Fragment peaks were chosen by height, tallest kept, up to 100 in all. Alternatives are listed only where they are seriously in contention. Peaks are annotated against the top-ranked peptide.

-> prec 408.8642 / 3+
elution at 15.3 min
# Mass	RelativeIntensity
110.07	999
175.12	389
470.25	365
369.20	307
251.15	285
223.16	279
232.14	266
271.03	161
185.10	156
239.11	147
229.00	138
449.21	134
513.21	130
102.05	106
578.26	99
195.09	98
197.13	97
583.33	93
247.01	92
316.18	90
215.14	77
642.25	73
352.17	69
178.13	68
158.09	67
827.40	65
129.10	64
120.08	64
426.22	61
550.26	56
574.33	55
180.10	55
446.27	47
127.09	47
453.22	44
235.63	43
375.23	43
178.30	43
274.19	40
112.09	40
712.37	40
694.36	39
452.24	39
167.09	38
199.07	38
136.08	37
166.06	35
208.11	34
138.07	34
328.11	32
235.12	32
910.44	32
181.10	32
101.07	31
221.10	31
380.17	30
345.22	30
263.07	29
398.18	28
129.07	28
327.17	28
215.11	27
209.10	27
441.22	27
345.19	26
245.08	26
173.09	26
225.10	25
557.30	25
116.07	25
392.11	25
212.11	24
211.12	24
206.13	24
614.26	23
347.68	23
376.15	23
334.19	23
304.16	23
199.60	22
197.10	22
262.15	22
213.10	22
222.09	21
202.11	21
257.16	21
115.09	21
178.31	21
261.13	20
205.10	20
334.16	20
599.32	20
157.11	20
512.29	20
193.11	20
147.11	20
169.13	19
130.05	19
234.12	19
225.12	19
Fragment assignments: y1 +R 175.12; y2 +G 232.14; y3 +H 369.20; y3++ 185.10; y4 +T 470.25; y4++ 235.63; y5 +L 583.33; y6 +E 712.37; y7 +D 827.40; b2 +HL 251.15; b3 +M[+15.9949] 398.18; b3++ 199.60; b4 +D 513.21; b5 +E 642.25; y1-H2O 157.11; y1-NH3 158.09; y2-NH3 215.11; y3-NH3 352.17; y4-H2O 452.24; y4-NH3 453.22; y6-H2O 694.36; y6-H2O++ 347.68; y8-CH4SO 910.44; b3-CH4SO 334.19; b3-H2O 380.17; b4-CH4SO 449.21; b5-CH4SO 578.26; a2 223.16; a5 614.26; HG-CO internal 167.09; HG internal 195.09; LT-H2O internal 197.13; TH-CO internal 211.12; LT internal 215.14; TH-H2O internal 221.10; TH internal 239.11; DE internal 245.08; LM[+15.9949] internal 261.13; M[+15.9949]D internal 263.07; LM[+15.9949]D internal 376.15; M[+15.9949]DE internal 392.11; E immonium 102.05; H immonium 110.07; R-NH3 immonium 112.09
Proposed sequence: HLM[+15.9949]DELTHGR
Probability: 99%
Modified residues: oxidation on M3 | Molecular formula: C50H81N17O17S | Calculated mass: 1223.5717 Da | Share of listed intensity explained: 70% | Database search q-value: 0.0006 | Measured neutral mass: 1223.571 Da

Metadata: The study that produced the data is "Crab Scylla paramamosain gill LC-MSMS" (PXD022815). The sample comes from Scylla paramamosain. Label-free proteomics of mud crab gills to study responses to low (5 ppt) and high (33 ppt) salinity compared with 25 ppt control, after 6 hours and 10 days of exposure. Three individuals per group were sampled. The peptides come from proteins digested with trypsin. Instrument: Orbitrap Fusion Lumos (fragmentation by HCD).